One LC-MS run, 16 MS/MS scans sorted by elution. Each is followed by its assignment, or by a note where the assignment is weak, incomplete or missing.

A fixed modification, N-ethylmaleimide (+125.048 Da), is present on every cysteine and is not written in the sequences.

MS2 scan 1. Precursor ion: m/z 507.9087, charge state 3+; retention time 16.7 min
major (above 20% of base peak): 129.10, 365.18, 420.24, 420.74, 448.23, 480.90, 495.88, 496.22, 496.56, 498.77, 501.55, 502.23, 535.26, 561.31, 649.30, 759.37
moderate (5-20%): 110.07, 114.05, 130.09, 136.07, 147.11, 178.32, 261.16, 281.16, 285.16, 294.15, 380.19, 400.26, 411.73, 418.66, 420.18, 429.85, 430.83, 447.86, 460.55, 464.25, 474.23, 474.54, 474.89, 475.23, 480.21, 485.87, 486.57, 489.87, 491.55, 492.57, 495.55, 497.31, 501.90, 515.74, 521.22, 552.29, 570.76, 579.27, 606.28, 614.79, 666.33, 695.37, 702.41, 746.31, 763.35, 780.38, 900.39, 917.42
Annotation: y1 (147.11) | y2 (294.15) | y3 (365.18) | y4 (464.25) | y5 (561.31) | y5++ (281.16) | y7 (759.37) | y7++ (380.19) | b2 (285.16) | b3 (448.23) | b4 (535.26) | b5 (649.30) | b6 (763.35) | b10++ (579.27) | b11++ (614.79) | y1-H2O (129.10) | y1-NH3 (130.09) | y4-CH4SO (400.26) | y5-CH4SO (497.31) | y7-CH4SO (695.37) | b6-NH3 (746.31) | b9-NH3++ (521.22) | b10-NH3++ (570.76) | b11-NH3++ (606.28) | a3 (420.24) | precursor-CH4SO+++ (486.57) | precursor-H2O+++ (501.90) | precursor-NH3+++ (502.23) | immonium Y (136.07)
Rank 1: RQYSNNDT[Dehydrated]PVAM[Oxidation]K
Certainty: low
Alternatives: RQYSNND[Dehydrated]TPVAM[Oxidation]K [low]
Observed mass: 1520.704 Da

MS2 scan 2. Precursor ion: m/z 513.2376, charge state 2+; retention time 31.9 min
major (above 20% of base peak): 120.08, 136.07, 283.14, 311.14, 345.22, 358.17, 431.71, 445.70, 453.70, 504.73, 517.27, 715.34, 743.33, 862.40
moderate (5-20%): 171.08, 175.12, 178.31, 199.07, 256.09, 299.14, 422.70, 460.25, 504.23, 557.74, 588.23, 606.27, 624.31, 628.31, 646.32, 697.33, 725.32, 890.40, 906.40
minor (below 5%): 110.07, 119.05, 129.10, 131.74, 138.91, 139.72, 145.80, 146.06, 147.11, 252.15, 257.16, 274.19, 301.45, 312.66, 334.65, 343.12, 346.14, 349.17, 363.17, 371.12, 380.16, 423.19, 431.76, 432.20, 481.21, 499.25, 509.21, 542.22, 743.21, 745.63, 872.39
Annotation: y1 (175.12) | y2 (274.19) | y3 (345.22) | y4 (460.25) | y5 (517.27) | y6 (646.32) | y7 (715.34) | y7++ (358.17) | y8 (862.40) | y8++ (431.71) | b2 (311.14) | b3 (380.16) | b4 (509.21) | y2-NH3 (257.16) | y6-H2O (628.31) | y7-H2O (697.33) | y7-H2O++ (349.17) | y8-H2O++ (422.70) | y8-NH3++ (423.19) | a2 (283.14) | a4 (481.21) | precursor-H2O++ (504.23) | precursor-NH3++ (504.73) | int S[Dehydrated]E-CO (171.08) | int S[Dehydrated]E (199.07) | int S[Dehydrated]EG (256.09) | immonium F (120.08) | immonium Y (136.07)
Rank 1: YFS[Dehydrated]EGDAVR
Certainty: high
Observed mass: 1024.461 Da
Residues whose order the peaks leave open: none

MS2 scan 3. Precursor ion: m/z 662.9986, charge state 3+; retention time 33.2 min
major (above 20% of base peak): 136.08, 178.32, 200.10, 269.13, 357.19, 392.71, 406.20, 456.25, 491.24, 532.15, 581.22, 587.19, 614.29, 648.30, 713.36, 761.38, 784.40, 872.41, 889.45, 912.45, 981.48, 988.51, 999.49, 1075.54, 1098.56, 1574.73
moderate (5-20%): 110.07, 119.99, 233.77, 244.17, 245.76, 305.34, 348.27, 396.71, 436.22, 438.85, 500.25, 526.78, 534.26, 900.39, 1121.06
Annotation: y4 (406.20) | y6 (534.26) | y7 (648.30) | y8 (761.38) | y9 (889.45) | y10 (988.51) | y11 (1075.54) | b5 (614.29) | b6 (713.36) | b6++ (357.19) | b7 (784.40) | b7++ (392.71) | b8 (912.45) | b9 (999.49) | b9++ (500.25) | b10 (1098.56) | y9-NH3 (872.41) | y9-H2O++ (436.22) | b2-NH3 (269.13) | b9-H2O (981.48) | b9-H2O++ (491.24) | int AQ (200.10)
Rank 1: RQ[Deamidated]QEAVAQSVQLNGASDGK
Certainty: moderate
Alternatives: RQQ[Deamidated]EAVAQSVQLNGASDGK [very low]
Observed mass: 1985.974 Da

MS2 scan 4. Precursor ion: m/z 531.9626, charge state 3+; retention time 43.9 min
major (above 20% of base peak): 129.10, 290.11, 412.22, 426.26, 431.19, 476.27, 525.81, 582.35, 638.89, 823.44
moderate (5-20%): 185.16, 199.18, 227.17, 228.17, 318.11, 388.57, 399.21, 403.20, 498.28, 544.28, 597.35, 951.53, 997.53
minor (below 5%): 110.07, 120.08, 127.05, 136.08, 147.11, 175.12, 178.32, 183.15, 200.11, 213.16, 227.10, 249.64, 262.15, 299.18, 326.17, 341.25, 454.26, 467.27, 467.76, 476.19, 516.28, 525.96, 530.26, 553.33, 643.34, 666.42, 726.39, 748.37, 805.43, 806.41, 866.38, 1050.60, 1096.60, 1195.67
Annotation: y1 (175.12) | y2 (262.15) | y3 (399.21) | y3++ (200.11) | y4 (498.28) | y4++ (249.64) | y5 (597.35) | y5++ (299.18) | y6 (726.39) | y7 (823.44) | y7++ (412.22) | y8 (951.53) | y8++ (476.27) | y9 (1050.60) | y9++ (525.81) | y10++ (582.35) | y11++ (638.89) | y11+++ (426.26) | b3 (318.11) | b4 (431.19) | b5 (544.28) | b6 (643.34) | b9 (997.53) | b10 (1096.60) | b11 (1195.67) | y7-H2O (805.43) | y7-NH3 (806.41) | y8-H2O++ (467.27) | y8-NH3++ (467.76) | a2 (127.05) | a3 (290.11) | a4 (403.20) | a5 (516.28) | precursor-H2O+++ (525.96) | int IV-CO (185.16) | int II-CO (199.18) | int IV (213.16) | int PE (227.10) | int II (227.17) | int VK (228.17) | int PEV (326.17) | int IVK (341.25) | int VKPE (454.26) | immonium H (110.07) | immonium Y (136.08)
Rank 1: D[Dehydrated]GYIIVKPEVVHSR
Certainty: high
Observed mass: 1592.866 Da
Residues whose order the peaks leave open: D1-Y3

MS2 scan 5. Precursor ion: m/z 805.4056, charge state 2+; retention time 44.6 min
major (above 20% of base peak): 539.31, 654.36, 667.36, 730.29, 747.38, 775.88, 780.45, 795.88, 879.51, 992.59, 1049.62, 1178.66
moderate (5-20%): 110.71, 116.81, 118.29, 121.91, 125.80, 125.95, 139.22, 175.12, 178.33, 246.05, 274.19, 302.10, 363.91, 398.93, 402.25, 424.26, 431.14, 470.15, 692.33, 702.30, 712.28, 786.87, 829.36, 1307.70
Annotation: y1 (175.12) | y2 (274.19) | y3 (402.25) | y4 (539.31) | y5 (667.36) | y6 (780.45) | y7 (879.51) | y8 (992.59) | y9 (1049.62) | y10 (1178.66) | y11 (1307.70) | y11++ (654.36) | y13++ (747.38) | b3 (302.10) | b4 (431.14) | b7 (730.29) | b8 (829.36) | b7-H2O (712.28)
Rank 1: DGEEEGLVLQHQVR isolated at M+1
Certainty: very high
Observed mass: 1608.797 Da (M+1 peak)
Residues whose order the peaks leave open: G2-E3

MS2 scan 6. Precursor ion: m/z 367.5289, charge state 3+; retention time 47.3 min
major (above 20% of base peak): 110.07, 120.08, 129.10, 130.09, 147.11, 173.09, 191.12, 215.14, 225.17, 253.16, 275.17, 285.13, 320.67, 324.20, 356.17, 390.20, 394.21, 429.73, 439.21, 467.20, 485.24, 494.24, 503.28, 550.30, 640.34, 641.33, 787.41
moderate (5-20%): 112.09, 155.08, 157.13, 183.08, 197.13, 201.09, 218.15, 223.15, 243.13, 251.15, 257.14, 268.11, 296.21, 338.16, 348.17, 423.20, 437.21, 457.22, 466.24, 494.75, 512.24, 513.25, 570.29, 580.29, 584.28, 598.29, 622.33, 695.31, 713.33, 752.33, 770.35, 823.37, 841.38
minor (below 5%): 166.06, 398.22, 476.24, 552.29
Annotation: y1 (147.11) | y2 (218.15) | y3 (275.17) | y4 (390.20) | y5 (503.28) | y6 (640.34) | y6++ (320.67) | y7 (787.41) | y7++ (394.21) | y8++ (429.73) | b2 (243.13) | b5 (598.29) | y1-H2O (129.10) | y1-NH3 (130.09) | y6-H2O (622.33) | y9-H2O++ (485.24) | b5-H2O (580.29) | a2 (215.14) | int EA-CO (173.09) | int EA-H2O (183.08) | int EA (201.09) | int HL-CO (223.15) | int HL (251.15) | int FH-CO (257.14) | int FH (285.13) | int AFH (356.17) | int FHL (398.22) | int HLDG (423.20) | int FHLD (513.25) | immonium H (110.07) | immonium F (120.08)
Rank 1: LEAFHLDGAK
Certainty: very high
Observed mass: 1099.565 Da
Residues whose order the peaks leave open: L1-E2

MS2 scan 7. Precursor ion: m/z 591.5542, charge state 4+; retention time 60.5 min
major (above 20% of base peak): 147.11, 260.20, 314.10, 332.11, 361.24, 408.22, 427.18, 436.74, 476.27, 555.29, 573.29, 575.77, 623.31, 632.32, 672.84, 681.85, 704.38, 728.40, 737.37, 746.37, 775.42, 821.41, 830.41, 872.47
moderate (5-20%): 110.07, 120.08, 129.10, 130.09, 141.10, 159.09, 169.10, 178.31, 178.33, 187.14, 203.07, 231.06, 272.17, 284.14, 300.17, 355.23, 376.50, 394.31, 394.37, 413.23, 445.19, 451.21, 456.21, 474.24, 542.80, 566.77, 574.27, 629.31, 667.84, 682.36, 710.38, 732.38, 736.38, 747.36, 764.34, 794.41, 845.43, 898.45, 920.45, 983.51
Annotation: y1 (147.11) | y2 (260.20) | y3 (361.24) | y4 (476.27) | y6 (704.38) | y7 (775.42) | y8 (872.47) | y8++ (436.74) | b2 (300.17) | b9++ (575.77) | b10++ (632.32) | b11++ (681.85) | b12++ (746.37) | b14++ (830.41) | y1-H2O (129.10) | y1-NH3 (130.09) | y5-NH3 (574.27) | y9-H2O (983.51) | b6-H2O (764.34) | b7-H2O (920.45) | b9-H2O++ (566.77) | b10-H2O++ (623.31) | b11-H2O++ (672.84) | b12-H2O++ (737.37) | b14-H2O++ (821.41) | a2 (272.17) | int PA-CO (141.10) | int PA (169.10) | int DD-CO (203.07) | int DD (231.06) | int DDT-H2O (314.10) | int DDT (332.11) | int LDDT (445.19) | immonium H (110.07) | immonium W (159.09)
Rank 1: LWNSQH[Oxidation]RPDLVEPALDDTLK
Certainty: low
Alternatives: LWNSQHRP[Oxidation]DLVEPALDDTLK [very low]
Observed mass: 2362.188 Da

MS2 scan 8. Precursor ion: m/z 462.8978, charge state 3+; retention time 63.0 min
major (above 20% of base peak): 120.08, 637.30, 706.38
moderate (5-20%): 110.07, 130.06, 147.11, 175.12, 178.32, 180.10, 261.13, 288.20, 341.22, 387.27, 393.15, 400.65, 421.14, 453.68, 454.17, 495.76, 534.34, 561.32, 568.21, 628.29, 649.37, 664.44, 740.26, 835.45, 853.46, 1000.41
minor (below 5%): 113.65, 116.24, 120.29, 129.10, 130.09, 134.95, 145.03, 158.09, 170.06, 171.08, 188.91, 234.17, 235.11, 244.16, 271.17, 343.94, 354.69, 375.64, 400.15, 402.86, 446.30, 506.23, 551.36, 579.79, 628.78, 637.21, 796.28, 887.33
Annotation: y1 (175.12) | y2 (288.20) | y3 (387.27) | y4 (534.34) | y5 (649.37) | y6 (706.38) | y7 (853.46) | y8++ (495.76) | y10++ (579.79) | y11++ (637.30) | b9 (1000.41) | y1-NH3 (158.09) | y2-NH3 (271.17) | y7-H2O (835.45) | y11-H2O++ (628.29) | y11-NH3++ (628.78) | int DGE[Dehydrated]H (421.14) | immonium H (110.07) | immonium F (120.08)
Rank 1: LDGE[Dehydrated]HFGDFVIR
Certainty: moderate
Alternatives: LD[Dehydrated]GEHFGDFVIR [very low]
Observed mass: 1385.672 Da

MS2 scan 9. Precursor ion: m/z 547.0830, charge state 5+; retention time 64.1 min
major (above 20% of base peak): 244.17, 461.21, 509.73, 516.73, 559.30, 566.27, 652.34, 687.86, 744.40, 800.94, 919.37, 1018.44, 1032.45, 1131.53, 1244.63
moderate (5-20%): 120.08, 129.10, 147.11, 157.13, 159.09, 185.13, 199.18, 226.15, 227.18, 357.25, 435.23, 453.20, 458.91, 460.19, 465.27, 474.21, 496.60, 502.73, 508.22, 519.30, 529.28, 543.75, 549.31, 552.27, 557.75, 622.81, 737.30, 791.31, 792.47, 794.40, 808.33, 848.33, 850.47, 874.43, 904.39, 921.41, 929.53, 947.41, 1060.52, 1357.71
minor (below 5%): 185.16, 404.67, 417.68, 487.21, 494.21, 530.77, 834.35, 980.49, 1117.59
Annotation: y1 (147.11) | y2 (244.17) | y3 (357.25) | y8 (792.47) | y9 (929.53) | y9++ (465.27) | y11 (1117.59) | y11++ (559.30) | y12++ (652.34) | y12+++ (435.23) | y13++ (687.86) | y13+++ (458.91) | y14++ (744.40) | y14+++ (496.60) | y15++ (800.94) | y16++ (850.47) | b2 (185.13) | b10 (904.39) | b11 (1032.45) | b11++ (516.73) | b12++ (566.27) | b25++ (1244.63) | y1-H2O (129.10) | y2-H2O (226.15) | b11-NH3++ (508.22) | b12-NH3++ (557.75) | a2 (157.13) | int LI-CO (199.18) | int LI (227.18) | immonium W (159.09)
Rank 1: IAENHGAD[Dehydrated]GGQVLIAWGMHGGHAIIPK
Certainty: low
Alternatives: IAE[Dehydrated]NHGADGGQVLIAWGMHGGHAIIPK [very low]
Observed mass: 2730.379 Da

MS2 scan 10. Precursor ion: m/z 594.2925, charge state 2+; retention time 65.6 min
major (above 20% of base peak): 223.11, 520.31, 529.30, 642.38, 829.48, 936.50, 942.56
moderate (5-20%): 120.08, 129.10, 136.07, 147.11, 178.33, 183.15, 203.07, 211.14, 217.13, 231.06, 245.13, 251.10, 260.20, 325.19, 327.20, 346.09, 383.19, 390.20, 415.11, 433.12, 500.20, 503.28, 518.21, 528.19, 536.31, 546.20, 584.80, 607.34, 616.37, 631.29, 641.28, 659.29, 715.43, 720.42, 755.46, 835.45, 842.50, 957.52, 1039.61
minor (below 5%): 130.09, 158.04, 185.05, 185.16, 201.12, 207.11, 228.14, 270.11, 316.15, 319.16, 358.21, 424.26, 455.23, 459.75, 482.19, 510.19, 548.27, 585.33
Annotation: y1 (147.11) | y2 (260.20) | y5 (529.30) | y6 (642.38) | y7 (755.46) | y8 (842.50) | y9 (957.52) | b2 (231.06) | b3 (346.09) | b4 (433.12) | b5 (546.20) | b6 (659.29) | y1-H2O (129.10) | y1-NH3 (130.09) | b4-H2O (415.11) | b5-H2O (528.19) | b6-H2O (641.28) | a2 (203.07) | a5 (518.21) | a6 (631.29) | int PGD (270.11) | int DSL (316.15) | int IPGD (383.19)
Rank 1: N[Deamidated]DDSLIPGDLK
Certainty: very high
Observed mass: 1186.570 Da
Residues whose order the peaks leave open: N1-D2, P7-D9

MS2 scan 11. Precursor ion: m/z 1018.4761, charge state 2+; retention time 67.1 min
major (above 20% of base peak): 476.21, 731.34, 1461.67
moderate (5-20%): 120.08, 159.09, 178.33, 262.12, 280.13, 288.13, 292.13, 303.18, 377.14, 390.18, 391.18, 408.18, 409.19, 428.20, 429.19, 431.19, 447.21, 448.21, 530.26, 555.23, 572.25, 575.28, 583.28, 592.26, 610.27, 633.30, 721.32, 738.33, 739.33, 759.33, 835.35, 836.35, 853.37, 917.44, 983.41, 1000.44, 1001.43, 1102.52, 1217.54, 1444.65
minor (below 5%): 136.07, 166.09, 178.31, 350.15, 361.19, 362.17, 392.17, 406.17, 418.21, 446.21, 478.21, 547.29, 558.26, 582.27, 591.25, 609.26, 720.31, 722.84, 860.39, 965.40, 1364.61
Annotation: y2 (303.18) | y3 (418.21) | y5 (633.30) | y8 (917.44) | y10 (1102.52) | y11 (1217.54) | y12 (1364.61) | y13 (1461.67) | y13++ (731.34) | b3 (362.17) | b4 (476.21) | b5 (575.28) | y13-NH3 (1444.65) | b5-NH3 (558.26) | a5 (547.29) | int FN (262.12) | int FNV (361.19) | int DFN (377.14) | immonium F (120.08)
Rank 1: VDFNVPFDGQGNITNN[Deamidated]QR
Certainty: high
Alternatives: VDFNVPFDGQGNITN[Deamidated]NQR [very low]
Observed mass: 2034.938 Da
Residues whose order the peaks leave open: V1-F3, G9-Q10, G11-I13, T14-N15, Q17-R18

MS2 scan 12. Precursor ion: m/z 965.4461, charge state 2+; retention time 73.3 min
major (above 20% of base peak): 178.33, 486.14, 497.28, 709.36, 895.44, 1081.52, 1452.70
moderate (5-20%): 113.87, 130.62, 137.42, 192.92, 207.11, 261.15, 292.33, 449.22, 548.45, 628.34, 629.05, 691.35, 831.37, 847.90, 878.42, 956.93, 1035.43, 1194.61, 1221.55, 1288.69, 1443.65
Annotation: y2 (261.15) | y4 (497.28) | y6 (709.36) | y7 (895.44) | y8 (1081.52) | y9 (1194.61) | y12 (1452.70) | y6-H2O (691.35) | y7-NH3 (878.42) | b8-H2O (831.37) | a2 (207.11) | precursor-NH3++ (956.93)
Rank 1: SFNEGNSLWWPDHVNK
Certainty: high
Observed mass: 1928.878 Da
Residues whose order the peaks leave open: S1-E4, G5-S7, P11-D12, H13-V14, N15-K16

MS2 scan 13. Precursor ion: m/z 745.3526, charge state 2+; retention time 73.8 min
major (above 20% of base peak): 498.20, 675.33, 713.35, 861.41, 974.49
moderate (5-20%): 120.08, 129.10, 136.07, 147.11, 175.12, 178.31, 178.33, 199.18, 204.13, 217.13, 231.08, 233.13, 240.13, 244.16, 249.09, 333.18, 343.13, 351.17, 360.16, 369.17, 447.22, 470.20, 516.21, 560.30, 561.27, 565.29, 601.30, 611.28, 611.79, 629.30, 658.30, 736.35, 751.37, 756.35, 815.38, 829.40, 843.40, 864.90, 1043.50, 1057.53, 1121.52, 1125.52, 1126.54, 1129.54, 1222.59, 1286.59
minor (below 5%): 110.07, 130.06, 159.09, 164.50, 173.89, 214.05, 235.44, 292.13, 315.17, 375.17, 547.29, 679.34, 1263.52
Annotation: y1 (147.11) | y2 (204.13) | y3 (333.18) | y4 (447.22) | y5 (560.30) | y6 (675.33) | y7 (861.41) | y8 (974.49) | y9 (1121.52) | y9++ (561.27) | y10 (1222.59) | y10++ (611.79) | b4 (369.17) | b5 (516.21) | b6 (629.30) | b7 (815.38) | b9 (1043.50) | b11 (1286.59) | y1-H2O (129.10) | y3-H2O (315.17) | y6-NH3 (658.30) | y7-H2O (843.40) | y9-CH4SO (1057.53) | b4-H2O (351.17) | b5-H2O (498.20) | b6-H2O (611.28) | a3 (240.13) | a6 (601.30) | precursor-CH4SO++ (713.35) | precursor-H2O++ (736.35) | int TM[Oxidation]-H2O (231.08) | int TM[Oxidation] (249.09) | immonium W (159.09)
Rank 1: D[Dehydrated]GITM[Oxidation]LWDLNEGK
Certainty: high
Observed mass: 1488.691 Da
Residues whose order the peaks leave open: D1-I3

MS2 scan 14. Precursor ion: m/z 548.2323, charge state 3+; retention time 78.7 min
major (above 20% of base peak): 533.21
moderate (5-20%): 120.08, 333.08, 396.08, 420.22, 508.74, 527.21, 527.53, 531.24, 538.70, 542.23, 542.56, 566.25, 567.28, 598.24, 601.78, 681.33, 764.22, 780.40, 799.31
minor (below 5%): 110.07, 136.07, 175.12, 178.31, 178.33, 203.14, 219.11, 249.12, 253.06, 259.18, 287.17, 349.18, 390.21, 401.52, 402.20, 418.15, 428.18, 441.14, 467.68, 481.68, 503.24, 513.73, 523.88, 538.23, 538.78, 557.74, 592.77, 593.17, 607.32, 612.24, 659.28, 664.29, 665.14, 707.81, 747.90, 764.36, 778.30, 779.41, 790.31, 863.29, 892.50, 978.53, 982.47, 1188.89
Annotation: y1 (175.12) | y3 (349.18) | y4 (420.22) | y5 (567.28) | y6 (681.33) | y7 (780.40) | y9 (978.53) | y10++ (566.25) | y11++ (601.78) | y11+++ (401.52) | y12++ (659.28) | y13++ (707.81) | b3 (441.14) | b5 (665.14) | b6 (764.22) | b7 (863.29) | y6-NH3 (664.29) | y10-NH3++ (557.74) | y11-H2O++ (592.77) | precursor-H2O+++ (542.23) | precursor-NH3+++ (542.56) | immonium F (120.08)
Rank 1: CPDADVVVNFASSR with a calcium ion in place of two protons (+37.947 Da); the site is not settled
Certainty: high
Observed mass: 1641.675 Da

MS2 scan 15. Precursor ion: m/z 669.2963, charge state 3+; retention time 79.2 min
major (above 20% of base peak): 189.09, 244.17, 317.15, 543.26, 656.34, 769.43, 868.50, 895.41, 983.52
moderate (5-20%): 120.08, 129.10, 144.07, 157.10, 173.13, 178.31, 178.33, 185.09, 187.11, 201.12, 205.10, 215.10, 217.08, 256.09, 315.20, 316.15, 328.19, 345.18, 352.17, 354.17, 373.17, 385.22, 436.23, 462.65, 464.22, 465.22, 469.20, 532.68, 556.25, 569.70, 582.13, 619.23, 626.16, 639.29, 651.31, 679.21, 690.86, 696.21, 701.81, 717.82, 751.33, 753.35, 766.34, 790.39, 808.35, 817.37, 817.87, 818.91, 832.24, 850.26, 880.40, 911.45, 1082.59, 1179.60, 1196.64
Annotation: y2 (244.17) | y3 (315.20) | y4 (543.26) | y5 (656.34) | y6 (769.43) | y6++ (385.22) | y7 (868.50) | y8 (983.52) | y9 (1082.59) | y10 (1196.64) | y12++ (690.86) | y16++ (895.41) | b2 (217.08) | b4 (373.17) | b6 (626.16) | y1-H2O (129.10) | y10-NH3 (1179.60) | y14-H2O++ (808.35) | b3-H2O (256.09) | a2 (189.09) | a4 (345.18) | int GV (157.10) | int PS (185.09) | int VD-CO (187.11) | int VD (215.10) | int DVI (328.19)
Rank 1: DTGVEAPSNVDVILCAPK plus an iron(III) ion in place of three protons (+52.911 Da), site not determined
Certainty: high
Observed mass: 2004.867 Da

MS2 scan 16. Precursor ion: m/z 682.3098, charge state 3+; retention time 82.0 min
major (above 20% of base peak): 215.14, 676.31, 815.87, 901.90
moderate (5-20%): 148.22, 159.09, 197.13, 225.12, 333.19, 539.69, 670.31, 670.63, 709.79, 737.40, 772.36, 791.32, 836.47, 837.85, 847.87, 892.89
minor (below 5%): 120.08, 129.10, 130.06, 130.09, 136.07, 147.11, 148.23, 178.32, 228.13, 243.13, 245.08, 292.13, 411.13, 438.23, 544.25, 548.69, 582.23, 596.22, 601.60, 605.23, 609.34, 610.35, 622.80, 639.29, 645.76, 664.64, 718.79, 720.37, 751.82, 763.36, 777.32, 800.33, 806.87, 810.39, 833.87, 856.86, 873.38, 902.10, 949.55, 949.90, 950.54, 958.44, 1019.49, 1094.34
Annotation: y1 (147.11) | y2 (333.19) | y4 (609.34) | y5 (737.40) | y6 (836.47) | y7 (949.55) | y9++ (622.80) | y12++ (772.36) | y13++ (815.87) | y14++ (873.38) | y15++ (901.90) | y15+++ (601.60) | y16++ (958.44) | y16+++ (639.29) | b2 (243.13) | y1-H2O (129.10) | y1-NH3 (130.09) | y5-NH3 (720.37) | y12-H2O++ (763.36) | y13-H2O++ (806.87) | y15-H2O++ (892.89) | b2-H2O (225.12) | a2 (215.14) | precursor-H2O+++ (676.31) | int VQ (228.13) | int QY (292.13) | immonium Y (136.07) | immonium W (159.09)
Rank 1: ELGDSPSDEQIVQYIWK with a calcium ion in place of two protons (+37.947 Da) (unlocalised)
Certainty: high
Observed mass: 2043.908 Da

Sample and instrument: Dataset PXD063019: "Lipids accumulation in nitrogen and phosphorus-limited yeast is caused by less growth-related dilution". Species in the dataset: Yarrowia lipolytica and Rhodotorula toruloides. Sample conditions: strain: IFO0880; material: cells; method: label-free data-dependent acquisition, Orbitrap Fusion Lumos. Enzyme: trypsin. Fragmentation: HCD.